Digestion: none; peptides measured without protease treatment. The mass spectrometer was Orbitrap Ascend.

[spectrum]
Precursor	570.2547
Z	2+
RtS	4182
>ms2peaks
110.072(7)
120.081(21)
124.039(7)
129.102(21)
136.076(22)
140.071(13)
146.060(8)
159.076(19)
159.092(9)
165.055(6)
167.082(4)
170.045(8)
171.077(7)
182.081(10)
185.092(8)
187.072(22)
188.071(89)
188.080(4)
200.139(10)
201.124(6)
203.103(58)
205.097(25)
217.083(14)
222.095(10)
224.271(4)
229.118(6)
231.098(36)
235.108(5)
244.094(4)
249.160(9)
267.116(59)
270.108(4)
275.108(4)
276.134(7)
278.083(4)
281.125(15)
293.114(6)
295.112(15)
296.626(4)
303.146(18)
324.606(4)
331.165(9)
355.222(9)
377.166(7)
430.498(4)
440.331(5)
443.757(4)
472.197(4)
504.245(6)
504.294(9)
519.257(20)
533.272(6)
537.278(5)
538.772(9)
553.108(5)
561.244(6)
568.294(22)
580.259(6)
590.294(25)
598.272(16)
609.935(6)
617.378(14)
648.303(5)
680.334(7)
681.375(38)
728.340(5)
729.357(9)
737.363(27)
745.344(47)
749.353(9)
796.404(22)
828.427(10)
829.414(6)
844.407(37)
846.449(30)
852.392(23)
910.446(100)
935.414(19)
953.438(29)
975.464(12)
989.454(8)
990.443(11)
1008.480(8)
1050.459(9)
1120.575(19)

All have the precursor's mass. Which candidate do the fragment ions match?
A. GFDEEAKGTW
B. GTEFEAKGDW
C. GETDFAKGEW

C, sequence GETDFAKGEW. Count the b and y ions that match: 2 for A, 4 for B and 9 for C.

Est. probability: 0.99
What each peak is: 120.081 immonium F | 159.076 a2 | 159.092 immonium W | 187.072 b2 | 205.097 y1 | 270.108 b3-H2O | 519.257 y4 | 561.244 parent-H2O++ | 590.294 y5 | 737.363 y6 | 749.353 b7 | 852.392 y7 | 935.414 b9 | 953.438 y8
Likely interfering peptide: TENDIRVM[Oxidation]F, 2+, precursor 570.77. Ions: 231.098 b2 | 568.294 y4 | 681.375 y5 | 729.357 b6 | 796.404 y6 | 828.427 b7 | 910.446 y7 | 975.464 b8